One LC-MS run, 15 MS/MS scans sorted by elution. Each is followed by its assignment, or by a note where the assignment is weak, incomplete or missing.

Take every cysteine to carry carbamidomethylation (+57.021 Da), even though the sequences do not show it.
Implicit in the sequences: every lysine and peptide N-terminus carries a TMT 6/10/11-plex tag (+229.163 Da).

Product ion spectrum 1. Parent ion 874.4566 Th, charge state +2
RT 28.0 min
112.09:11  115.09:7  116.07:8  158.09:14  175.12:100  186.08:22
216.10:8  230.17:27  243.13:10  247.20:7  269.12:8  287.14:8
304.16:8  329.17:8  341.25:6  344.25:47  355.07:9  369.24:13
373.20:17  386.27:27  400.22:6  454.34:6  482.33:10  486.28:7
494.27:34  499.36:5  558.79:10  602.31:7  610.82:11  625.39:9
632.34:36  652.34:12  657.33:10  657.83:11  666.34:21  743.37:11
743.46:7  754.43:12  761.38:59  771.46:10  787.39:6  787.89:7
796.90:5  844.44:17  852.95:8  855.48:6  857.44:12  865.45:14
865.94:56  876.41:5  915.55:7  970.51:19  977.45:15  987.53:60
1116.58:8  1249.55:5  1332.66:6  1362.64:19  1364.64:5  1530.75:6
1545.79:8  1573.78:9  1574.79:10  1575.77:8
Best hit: RLE[Methyl]ETDESQLER (confidence 80%); RLEE[Methyl]TDESQLER (confidence 5%)
The fragments leave the site open.
Peak identities, assuming the first: Imm-R-NH3 112.09, y1-NH3 158.09, y1 175.12, int. SQ 216.10, whole tag 230.17, int. LE 243.13, y2-NH3 287.14, y2 304.16, b1 386.27, y3-NH3 400.22, b2-NH3 482.33, b6++ 494.27, b2 499.36, b7++ 558.79, b8++ 602.31, b3-NH3 625.39, y5 632.34, b9-H2O++ 657.33, b9-H2O++ 13C 657.83, b9++ 666.34, y6-H2O 743.37, a4 743.46, b4-NH3 754.43, y6 761.38, b4 771.46, b11++ 787.39, b11++ 13C 787.89, b5-NH3 855.48, precursor-H2O++ 865.45, precursor-NH3++ 865.94, y7 876.41, b6-NH3 970.51, y8 977.45, b6 987.53, b7 1116.58, y10 1249.55, y11 1362.64, a11 1545.79, b11 1573.78, b11 13C 1574.79

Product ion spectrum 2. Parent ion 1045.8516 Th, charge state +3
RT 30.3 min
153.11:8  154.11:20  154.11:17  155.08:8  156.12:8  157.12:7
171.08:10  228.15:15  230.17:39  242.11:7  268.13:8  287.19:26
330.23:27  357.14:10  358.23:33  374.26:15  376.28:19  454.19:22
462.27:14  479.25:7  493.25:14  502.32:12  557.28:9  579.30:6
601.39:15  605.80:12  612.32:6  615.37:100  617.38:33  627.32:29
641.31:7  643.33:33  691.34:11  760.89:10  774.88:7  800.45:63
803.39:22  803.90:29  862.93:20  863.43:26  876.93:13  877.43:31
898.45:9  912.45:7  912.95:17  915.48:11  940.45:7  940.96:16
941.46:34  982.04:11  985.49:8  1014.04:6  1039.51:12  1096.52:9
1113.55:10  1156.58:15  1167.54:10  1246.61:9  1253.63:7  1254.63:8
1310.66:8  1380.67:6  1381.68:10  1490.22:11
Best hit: GAP[Oxidation]GDRGEAGPP[Oxidation]GPAGFAGPP[Oxidation]GADGQP[Oxidation]GAK (confidence 70%); other (confidence 30%)
Peak identities: whole tag 230.17, int. AP[Oxidation]G 242.11, int. GPP[Oxidation] 268.13, b1 287.19, a2 330.23, int. AP[Oxidation]GD 357.14, b2 358.23, y1 376.28, int. PP[Oxidation]GAD 454.19, b8++ 493.25, b10++ 557.28, b11++ 605.80, y4 617.38, b5 643.33, b15++ 774.88, b16++ 803.39, b16++ 13C 803.90, b17++ 876.93, y18-NH3++ 898.45, b18++ 912.45, b19++ 940.96, b19++ 13C 941.46, b8 985.49, b9-NH3 1039.51, b10-NH3 1096.52, b10 1113.55, b24++ 1167.54, b13 1380.67

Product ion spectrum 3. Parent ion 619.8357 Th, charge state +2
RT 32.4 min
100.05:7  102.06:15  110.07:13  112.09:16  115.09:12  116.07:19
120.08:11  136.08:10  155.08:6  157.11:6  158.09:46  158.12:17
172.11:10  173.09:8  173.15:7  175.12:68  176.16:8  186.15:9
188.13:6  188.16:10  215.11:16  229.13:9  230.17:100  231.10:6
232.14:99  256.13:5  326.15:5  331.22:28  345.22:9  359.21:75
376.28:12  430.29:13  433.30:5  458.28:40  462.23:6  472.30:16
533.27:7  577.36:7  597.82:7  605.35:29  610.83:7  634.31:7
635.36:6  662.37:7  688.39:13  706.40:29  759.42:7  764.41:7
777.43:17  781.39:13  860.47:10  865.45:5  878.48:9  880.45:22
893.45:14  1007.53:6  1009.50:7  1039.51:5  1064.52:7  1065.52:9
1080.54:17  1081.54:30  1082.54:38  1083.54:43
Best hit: EVFTATEGR (confidence 99%)
Peak identities: Imm-E 102.06, Imm-R-NH3 112.09, Imm-F 120.08, int. TA-H2O 155.08, y1-H2O 157.11, y1-NH3 158.09, int. TA 173.09, y1 175.12, y2-NH3 215.11, whole tag 230.17, int. TE 231.10, y2 232.14, a1 331.22, b1 359.21, a2 430.29, b2 458.28, y4 462.23, y5 533.27, a3 577.36, b3 605.35, precursor-H2O++ 610.83, y6 634.31, b4-H2O 688.39, b4 706.40, b5-H2O 759.42, b5 777.43, y7 781.39, b6-H2O 860.47, b6 878.48, y8 880.45, b7 1007.53

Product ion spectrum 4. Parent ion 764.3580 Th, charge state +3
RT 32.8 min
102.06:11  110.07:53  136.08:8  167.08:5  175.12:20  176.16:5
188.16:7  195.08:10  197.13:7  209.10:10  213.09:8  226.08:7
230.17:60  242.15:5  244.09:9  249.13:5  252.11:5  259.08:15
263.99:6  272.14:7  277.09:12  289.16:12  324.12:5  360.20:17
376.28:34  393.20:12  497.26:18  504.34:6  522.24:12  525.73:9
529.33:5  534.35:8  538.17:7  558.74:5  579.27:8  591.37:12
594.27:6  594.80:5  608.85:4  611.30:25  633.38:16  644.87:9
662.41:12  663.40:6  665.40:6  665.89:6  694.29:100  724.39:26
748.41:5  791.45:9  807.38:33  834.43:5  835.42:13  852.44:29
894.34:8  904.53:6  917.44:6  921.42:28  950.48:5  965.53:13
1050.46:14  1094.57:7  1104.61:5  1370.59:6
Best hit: M[Dioxidation]EGDLNEM[Oxidation]EIQLNHANR (confidence 90%)
Peak identities: Imm-E 102.06, Imm-H 110.07, y1 175.12, int. HA 209.10, int. NE-H2O 226.08, whole tag 230.17, int. IQ 242.15, int. NE 244.09, y4++ 249.13, int. NH 252.11, int. EM[Oxidation]-H2O 259.08, y2-NH3 272.14, int. EM[Oxidation] 277.09, y2 289.16, y3 360.20, b1 393.20, y4 497.26, b2 522.24, b3 579.27, y5-NH3 594.27, y5 611.30, b4 694.29, y6 724.39, b5 807.38, y7-NH3 835.42, y7 852.44, b6 921.42, y8 965.53, b7 1050.46, y9 1094.57

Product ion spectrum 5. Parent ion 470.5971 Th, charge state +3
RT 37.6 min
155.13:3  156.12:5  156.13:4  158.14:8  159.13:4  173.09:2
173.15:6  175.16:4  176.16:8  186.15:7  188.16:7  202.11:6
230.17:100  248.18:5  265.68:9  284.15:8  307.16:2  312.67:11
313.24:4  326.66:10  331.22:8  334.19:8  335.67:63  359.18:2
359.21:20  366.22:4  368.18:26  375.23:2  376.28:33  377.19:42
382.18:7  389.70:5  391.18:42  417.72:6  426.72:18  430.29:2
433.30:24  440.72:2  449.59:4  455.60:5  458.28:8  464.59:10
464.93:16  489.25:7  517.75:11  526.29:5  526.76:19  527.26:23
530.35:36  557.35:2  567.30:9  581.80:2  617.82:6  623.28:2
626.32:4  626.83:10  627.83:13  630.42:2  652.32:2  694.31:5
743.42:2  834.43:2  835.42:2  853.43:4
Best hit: not identified

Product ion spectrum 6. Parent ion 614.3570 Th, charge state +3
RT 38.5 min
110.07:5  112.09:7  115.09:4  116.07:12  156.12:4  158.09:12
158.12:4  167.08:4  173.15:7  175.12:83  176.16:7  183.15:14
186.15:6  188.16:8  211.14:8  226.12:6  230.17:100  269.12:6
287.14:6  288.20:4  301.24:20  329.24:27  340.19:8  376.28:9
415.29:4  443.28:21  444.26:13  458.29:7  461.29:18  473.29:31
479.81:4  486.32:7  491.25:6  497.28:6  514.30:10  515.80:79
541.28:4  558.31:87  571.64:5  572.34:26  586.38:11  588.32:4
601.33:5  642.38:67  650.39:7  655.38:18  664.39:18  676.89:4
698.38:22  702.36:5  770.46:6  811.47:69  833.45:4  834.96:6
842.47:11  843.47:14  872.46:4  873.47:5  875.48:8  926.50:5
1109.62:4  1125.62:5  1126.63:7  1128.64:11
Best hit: VNN[Deamidated]KDLPSPIER (confidence 95%)
Peak identities: Imm-R-NH3 112.09, y1-NH3 158.09, y1 175.12, int. LP-CO 183.15, int. LP 211.14, whole tag 230.17, y2-NH3 287.14, a1 301.24, b1 329.24, int. PIE 340.19, a2 415.29, b2 443.28, b4++ 458.29, int. N[Deamidated]K 473.29, y4-NH3 497.28, y4 514.30, b5++ 515.80, b3-NH3 541.28, b3 558.31, b6++ 572.34, int. KDL 586.38, int. N[Deamidated]KD 588.32, y5 601.33, y9++ 642.38, b8-H2O++ 655.38, b8++ 664.39, y6 698.38, int. NN[Deamidated]KD 702.36, y7 811.47, y8 926.50

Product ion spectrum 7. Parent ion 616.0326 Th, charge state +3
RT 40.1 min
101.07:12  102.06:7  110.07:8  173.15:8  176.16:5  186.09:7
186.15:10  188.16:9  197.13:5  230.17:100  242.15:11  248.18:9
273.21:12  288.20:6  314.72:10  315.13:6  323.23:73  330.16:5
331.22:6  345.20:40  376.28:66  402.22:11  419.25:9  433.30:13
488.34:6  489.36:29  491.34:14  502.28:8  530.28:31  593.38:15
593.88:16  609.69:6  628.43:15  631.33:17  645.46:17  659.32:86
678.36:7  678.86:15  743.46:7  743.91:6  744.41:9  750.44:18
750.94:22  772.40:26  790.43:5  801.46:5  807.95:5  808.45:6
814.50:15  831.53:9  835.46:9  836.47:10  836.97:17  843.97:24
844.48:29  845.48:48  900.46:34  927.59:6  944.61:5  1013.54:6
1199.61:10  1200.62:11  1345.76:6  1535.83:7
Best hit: DGQELQIADRIK at M+2 (confidence 99%)
Peak identities: Imm-Q 101.07, Imm-E 102.06, int. GQ 186.09, whole tag 230.17, int. LQ 242.15, y3-NH3++ 314.72, int. GQE 315.13, y3++ 323.23, b1 345.20, y1 376.28, b2 402.22, y2 489.36, a3 502.28, b3 530.28, y8++ 593.38, y8++ 13C 593.88, precursor-NH3+++ 609.69, y3-NH3 628.43, a4 631.33, y3 645.46, b4 659.32, b10++ 678.36, b10++ 13C 678.86, y4-NH3 743.46, a5 744.41, y11++ 750.44, y11++ 13C 750.94, b5 772.40, y5-NH3 814.50, y5 831.53, b6 900.46, y6-NH3 927.59, y6 944.61, b7 1013.54, b9 1199.61, b9 13C 1200.62

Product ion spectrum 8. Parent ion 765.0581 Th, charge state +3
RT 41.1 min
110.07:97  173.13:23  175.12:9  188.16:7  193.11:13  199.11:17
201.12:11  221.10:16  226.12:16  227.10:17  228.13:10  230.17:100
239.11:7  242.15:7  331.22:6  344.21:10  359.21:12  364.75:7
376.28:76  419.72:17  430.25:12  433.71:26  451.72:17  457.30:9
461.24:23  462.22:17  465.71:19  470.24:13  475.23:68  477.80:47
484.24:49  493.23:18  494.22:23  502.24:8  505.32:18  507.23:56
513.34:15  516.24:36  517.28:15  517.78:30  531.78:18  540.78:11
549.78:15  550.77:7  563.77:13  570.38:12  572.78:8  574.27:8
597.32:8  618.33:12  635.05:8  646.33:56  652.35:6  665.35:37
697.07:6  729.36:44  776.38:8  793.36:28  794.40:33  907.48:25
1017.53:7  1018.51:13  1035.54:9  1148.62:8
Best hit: EASEM[Oxidation]HTLLQLECEK at M+1 (confidence 99%)
Peak identities: Imm-H 110.07, int. HT-H2O 221.10, whole tag 230.17, int. HT 239.11, int. LQ 242.15, a1 331.22, b1 359.21, y1 376.28, b2 430.25, b6++ 465.71, y2 505.32, b7-H2O++ 507.23, b7++ 516.24, b3 517.28, b8-H2O++ 563.77, b8++ 572.78, a4 618.33, b4 646.33, y3 665.35, b5-CH4SO 729.36, y4-H2O 776.38, b5 793.36, y4 794.40, y5 907.48, y6-H2O 1017.53, y6-NH3 1018.51, y6 1035.54, y7 1148.62

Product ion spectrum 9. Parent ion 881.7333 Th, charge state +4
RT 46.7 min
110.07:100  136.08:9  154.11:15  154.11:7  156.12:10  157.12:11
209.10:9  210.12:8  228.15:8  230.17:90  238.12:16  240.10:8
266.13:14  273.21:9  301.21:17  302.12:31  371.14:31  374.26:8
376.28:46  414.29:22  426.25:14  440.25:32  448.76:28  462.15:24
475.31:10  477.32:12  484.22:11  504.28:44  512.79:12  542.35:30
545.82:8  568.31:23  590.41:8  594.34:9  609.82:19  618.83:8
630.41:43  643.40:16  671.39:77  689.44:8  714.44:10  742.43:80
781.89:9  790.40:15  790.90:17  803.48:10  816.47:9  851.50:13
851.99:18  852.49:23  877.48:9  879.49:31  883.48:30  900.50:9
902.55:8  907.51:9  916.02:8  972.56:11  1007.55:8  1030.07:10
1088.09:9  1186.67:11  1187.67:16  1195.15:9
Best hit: not identified

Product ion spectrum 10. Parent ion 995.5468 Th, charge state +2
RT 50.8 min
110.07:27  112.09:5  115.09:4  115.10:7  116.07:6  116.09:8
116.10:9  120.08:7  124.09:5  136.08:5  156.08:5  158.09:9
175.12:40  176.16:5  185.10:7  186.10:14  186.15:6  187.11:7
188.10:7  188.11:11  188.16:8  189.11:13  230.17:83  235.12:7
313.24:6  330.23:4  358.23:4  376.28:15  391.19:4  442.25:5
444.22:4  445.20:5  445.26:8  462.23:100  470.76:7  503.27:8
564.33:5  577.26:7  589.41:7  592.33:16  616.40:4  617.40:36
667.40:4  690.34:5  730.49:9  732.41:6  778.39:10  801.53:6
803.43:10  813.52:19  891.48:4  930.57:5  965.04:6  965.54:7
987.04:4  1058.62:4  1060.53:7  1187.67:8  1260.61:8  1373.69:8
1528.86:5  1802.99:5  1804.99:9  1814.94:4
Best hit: SRRVAEQELLDASER at M+2 (confidence 99%)
Peak identities: Imm-R-NH3 112.09, y1-NH3 158.09, y1 175.12, whole tag 230.17, y3 391.19, y4-H2O 444.22, y4-NH3 445.20, y4 462.23, y5 577.26, y6 690.34, y7 803.43, y9 1060.53, y11 1260.61

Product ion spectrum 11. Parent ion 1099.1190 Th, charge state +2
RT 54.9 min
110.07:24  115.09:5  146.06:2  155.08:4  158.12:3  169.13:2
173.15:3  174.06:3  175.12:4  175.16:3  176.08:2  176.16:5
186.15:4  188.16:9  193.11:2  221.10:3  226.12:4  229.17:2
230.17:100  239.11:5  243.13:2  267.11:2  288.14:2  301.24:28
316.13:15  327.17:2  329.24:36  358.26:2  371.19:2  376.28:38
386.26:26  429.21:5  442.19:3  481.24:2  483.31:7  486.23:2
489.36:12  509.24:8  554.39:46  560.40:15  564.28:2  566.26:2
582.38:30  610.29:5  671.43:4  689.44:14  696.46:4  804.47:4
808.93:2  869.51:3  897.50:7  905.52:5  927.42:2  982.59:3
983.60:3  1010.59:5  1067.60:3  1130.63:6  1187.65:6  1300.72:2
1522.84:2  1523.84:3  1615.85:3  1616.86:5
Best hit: VGPVPW[Dioxidation]LGPQTDEAIK (confidence 90%)
Peak identities: int. GP 155.08, int. PQ 226.12, whole tag 230.17, int. PW[Dioxidation]-CO 288.14, a1 301.24, int. PW[Dioxidation] 316.13, int. PQT 327.17, b1 329.24, a2 358.26, y1 376.28, b2 386.26, int. PW[Dioxidation]L 429.21, int. PQTD 442.19, b3 483.31, int. PW[Dioxidation]LG 486.23, y2 489.36, a4 554.39, y3 560.40, b4 582.38, y4-H2O 671.43, y4 689.44, y5 804.47, a6 869.51, b6 897.50, y6 905.52, a7 982.59, a7 13C 983.60, b7 1010.59, b8 1067.60, y8 1130.63, y9 1187.65, y10 1300.72, y12 1615.85, y12 13C 1616.86

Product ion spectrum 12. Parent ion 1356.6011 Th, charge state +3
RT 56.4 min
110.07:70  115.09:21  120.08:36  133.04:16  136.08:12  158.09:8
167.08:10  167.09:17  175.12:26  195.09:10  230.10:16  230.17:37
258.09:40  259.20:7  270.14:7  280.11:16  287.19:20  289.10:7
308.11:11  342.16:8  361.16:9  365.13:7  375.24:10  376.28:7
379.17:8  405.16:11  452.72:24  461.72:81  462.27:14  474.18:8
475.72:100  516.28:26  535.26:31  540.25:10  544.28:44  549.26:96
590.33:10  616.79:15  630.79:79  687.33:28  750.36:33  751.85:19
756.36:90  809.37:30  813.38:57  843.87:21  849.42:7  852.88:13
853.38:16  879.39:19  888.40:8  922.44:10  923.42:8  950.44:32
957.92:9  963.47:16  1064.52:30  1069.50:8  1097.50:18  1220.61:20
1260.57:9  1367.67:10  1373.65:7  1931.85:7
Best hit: GPCPDGHFYLEDSASCLPCFCFGVTNVCQSSLR at M+1 (confidence 99%)
Peak identities: Imm-H 110.07, Imm-F 120.08, Imm-C(cam) 133.04, Imm-Y 136.08, y1-NH3 158.09, int. GH-CO 167.09, y1 175.12, int. GH 195.09, int. PC-CO 230.10, whole tag 230.17, int. PC 258.09, a1 259.20, int. CF-CO 280.11, b1 287.19, int. CQ 289.10, int. CF 308.11, int. GHF 342.16, int. CFG 365.13, y3 375.24, int. PCF 405.16, y4 462.27, b7++ 475.72, a3 516.28, b8-H2O++ 540.25, b3 544.28, b8++ 549.26, y5 590.33, b9++ 630.79, b10++ 687.33, y6 750.36, b11++ 751.85, b5 756.36, b12++ 809.37, b6 813.38, b13-H2O++ 843.87, y7 849.42, b13++ 852.88, b13++ 13C 853.38, b14-H2O++ 879.39, b14++ 888.40, a7 922.44, b7 950.44, y16-NH3++ 957.92, y8 963.47, y9 1064.52, a8 1069.50, b8 1097.50, y11 1220.61, b9 1260.57, y12 1367.67, b10 1373.65, y16 1931.85

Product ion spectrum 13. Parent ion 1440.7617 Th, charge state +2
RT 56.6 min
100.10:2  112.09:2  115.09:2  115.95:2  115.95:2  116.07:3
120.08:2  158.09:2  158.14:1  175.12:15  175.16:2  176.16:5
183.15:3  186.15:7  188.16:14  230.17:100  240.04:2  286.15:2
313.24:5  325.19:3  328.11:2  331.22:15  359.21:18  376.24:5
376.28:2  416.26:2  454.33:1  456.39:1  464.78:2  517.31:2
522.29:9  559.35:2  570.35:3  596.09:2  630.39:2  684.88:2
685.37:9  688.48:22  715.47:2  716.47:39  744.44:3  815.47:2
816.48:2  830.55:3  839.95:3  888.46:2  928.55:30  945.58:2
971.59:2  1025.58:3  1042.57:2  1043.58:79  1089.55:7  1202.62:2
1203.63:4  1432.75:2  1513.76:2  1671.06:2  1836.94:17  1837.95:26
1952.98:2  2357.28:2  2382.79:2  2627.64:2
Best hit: EKPDDPLNYFIGGCAGGLTLGAR at M+1 (confidence 90%); EKPDDPLN[Deamidated]YFIGGCAGGLTLGAR (confidence 5%)
The extra dalton could be deamidation or an isotope peak.
Peak identities, assuming the first: Imm-R-NH3 112.09, Imm-F 120.08, y1-NH3 158.09, y1 175.12, whole tag 230.17, y3-NH3 286.15, int. PLN 325.19, int. PDD 328.11, a1 331.22, b1 359.21, y4 416.26, y5 517.31, int. KPD 570.35, y6 630.39, int. KPDD 685.37, a2 688.48, b2 716.47, y8 744.44, y9 815.47, y9 13C 816.48, b4 928.55, b5-H2O 1025.58, b5 1043.58, y12 1089.55, y13 1202.62, y13 13C 1203.63, y18 1836.94, y18 13C 1837.95

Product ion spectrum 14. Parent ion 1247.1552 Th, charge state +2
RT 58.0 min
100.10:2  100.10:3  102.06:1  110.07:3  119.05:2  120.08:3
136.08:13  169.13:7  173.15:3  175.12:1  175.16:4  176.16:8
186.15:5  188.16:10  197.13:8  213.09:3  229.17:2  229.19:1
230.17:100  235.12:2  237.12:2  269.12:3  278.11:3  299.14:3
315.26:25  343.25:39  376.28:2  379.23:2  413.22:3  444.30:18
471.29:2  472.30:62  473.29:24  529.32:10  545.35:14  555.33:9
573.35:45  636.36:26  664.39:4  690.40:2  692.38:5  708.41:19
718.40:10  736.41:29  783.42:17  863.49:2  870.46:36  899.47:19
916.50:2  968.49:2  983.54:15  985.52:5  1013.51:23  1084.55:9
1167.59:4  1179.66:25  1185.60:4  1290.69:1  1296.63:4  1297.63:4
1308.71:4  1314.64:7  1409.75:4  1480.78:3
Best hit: LETYYNATEPVISFYD[Dehydrated]K (confidence 90%)
Peak identities: Imm-E 102.06, Imm-F 120.08, Imm-Y 136.08, int. PV-CO 169.13, int. PV 197.13, whole tag 230.17, int. YN 278.11, a1 315.26, b1 343.25, y1 376.28, a2 444.30, b2 472.30, y2 473.29, a3 545.35, b3-H2O 555.33, b3 573.35, y3 636.36, a4 708.41, b4-H2O 718.40, b4 736.41, y4 783.42, y5 870.46, b5 899.47, y6 983.54, a6 985.52, b6 1013.51, b7 1084.55, b8-H2O 1167.59, y8 1179.66, b8 1185.60, y9-H2O 1290.69, b9-H2O 1296.63, b9-NH3 1297.63, y9 1308.71, b9 1314.64, y10 1409.75, y11 1480.78

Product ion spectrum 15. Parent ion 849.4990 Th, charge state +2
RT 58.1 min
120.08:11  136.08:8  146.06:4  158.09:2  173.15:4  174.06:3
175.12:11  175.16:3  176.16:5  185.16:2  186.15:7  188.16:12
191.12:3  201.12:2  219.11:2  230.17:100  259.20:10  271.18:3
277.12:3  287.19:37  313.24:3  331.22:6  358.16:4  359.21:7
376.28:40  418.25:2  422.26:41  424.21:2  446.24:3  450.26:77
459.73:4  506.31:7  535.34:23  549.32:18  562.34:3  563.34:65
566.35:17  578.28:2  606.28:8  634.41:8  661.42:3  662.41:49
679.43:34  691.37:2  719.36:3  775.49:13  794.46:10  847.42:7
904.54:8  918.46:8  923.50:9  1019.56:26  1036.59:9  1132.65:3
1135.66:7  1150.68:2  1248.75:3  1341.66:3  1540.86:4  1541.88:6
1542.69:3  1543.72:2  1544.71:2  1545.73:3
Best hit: GYIVIEDLW[Trp->Kynurenin]K (confidence 90%)
Peak identities: Imm-Y 136.08, whole tag 230.17, a1 259.20, b1 287.19, int. IED 358.16, y1 376.28, a2 422.26, b2 450.26, a3 535.34, y2-NH3 549.32, b3 563.34, y2 566.35, a4 634.41, y3-H2O 661.42, b4 662.41, y3 679.43, b5 775.49, y4 794.46, b6 904.54, y5 923.50, b7 1019.56, y6 1036.59, b8 1132.65, y7 1135.66, y8 1248.75

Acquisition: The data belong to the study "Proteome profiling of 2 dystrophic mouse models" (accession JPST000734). Organism: Mus musculus. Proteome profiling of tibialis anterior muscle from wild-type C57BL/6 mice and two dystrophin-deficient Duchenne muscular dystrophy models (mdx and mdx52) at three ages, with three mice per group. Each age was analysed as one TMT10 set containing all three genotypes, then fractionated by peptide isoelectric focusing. The sample: strain: C57BL/6 background; material: tibialis anterior muscle; health: mixed: healthy and Duchenne muscular dystrophy models; time: 16 weeks of age; multiplexed genotypes: wild type, mdx, mdx52 (3 mice each); fraction: IEF fraction 46. The protease used was trypsin. Instrument: Q Exactive, HCD.